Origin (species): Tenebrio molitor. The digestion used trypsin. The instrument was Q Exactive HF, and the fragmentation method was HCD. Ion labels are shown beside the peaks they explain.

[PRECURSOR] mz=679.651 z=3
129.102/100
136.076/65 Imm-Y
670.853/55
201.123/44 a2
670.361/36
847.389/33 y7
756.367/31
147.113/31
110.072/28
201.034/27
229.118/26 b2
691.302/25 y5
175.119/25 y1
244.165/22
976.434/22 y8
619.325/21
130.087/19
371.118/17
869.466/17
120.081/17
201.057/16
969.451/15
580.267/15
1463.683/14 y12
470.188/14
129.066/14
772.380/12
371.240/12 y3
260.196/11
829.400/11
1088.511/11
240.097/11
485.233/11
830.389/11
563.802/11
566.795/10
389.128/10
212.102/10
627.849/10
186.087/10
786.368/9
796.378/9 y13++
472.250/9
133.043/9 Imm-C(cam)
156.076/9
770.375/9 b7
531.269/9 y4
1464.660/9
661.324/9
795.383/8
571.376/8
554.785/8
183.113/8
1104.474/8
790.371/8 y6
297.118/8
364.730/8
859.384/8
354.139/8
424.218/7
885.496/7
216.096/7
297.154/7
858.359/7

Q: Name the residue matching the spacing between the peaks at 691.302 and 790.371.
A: The peaks are 99.069 apart, matching valine (V) with residue mass 99.068.

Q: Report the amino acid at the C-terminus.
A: The residue is arginine (R).

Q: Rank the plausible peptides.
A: {"VEGC[+57.0215]KPVYQEGVC[+57.0215]C[+57.0215]PVR": "99%"}